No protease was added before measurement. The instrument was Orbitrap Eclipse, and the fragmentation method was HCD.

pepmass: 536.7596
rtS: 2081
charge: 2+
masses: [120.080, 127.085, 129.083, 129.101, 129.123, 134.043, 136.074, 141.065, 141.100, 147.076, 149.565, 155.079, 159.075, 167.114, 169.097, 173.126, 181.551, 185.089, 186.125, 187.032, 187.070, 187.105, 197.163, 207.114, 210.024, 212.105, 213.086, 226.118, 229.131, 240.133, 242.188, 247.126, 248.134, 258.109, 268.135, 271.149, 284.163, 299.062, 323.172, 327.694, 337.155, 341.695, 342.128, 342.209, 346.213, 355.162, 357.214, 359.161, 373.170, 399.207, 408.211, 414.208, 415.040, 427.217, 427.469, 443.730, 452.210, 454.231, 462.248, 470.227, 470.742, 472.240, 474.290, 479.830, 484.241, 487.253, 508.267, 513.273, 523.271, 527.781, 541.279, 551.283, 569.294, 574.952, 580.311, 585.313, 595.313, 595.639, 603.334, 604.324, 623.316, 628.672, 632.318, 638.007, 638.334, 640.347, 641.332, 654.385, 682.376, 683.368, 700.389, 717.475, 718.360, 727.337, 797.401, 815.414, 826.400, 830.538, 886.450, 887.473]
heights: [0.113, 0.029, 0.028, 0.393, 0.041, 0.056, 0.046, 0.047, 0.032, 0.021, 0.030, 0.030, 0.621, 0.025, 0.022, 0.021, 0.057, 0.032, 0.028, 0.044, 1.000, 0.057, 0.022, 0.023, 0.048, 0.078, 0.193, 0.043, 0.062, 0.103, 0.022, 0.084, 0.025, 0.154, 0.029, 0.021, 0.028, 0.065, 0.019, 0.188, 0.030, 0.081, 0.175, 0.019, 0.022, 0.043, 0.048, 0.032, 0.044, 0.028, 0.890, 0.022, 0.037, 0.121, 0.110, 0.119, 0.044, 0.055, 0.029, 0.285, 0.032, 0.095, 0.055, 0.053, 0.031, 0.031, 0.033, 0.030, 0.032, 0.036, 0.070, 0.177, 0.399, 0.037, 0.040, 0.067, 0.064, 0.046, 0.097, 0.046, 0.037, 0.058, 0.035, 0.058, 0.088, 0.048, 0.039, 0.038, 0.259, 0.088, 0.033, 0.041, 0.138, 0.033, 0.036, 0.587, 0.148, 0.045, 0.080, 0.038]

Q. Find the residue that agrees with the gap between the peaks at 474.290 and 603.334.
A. Difference 129.044, in line with glutamate (E) (residue mass 129.043).

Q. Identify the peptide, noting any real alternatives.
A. DAAPDEKVLD
Match confidence: almost certain, 99%

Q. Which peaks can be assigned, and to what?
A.
134.043,y1
247.126,y2
474.290,y4
603.334,y5
718.360,y6
815.414,y7
408.211,y7++
886.450,y8
443.730,y8++
187.070,b2
258.109,b3
355.162,b4
727.337,b7
826.400,b8
797.401,y7-H2O
399.207,y7-H2O++
470.742,y9-NH3++
337.155,b4-H2O
159.075,a2
141.100,internal AP-CO
169.097,internal AP
213.086,internal PD
240.133,internal AAP
342.128,internal PDE
357.214,internal EKV
373.170,internal DEK
470.227,internal PDEK
472.240,internal DEKV
569.294,internal PDEKV
682.376,internal PDEKVL

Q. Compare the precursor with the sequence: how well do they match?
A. The theoretical m/z is 536.7615, which gives an error of -3.5 ppm.

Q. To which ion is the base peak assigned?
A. The peak at m/z 187.070 is assigned to b2, which represents the first 2 residues (DA), charge 1+.

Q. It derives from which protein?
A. Polymeric immunoglobulin receptor (PIGR, P01833), residues 579 to 588.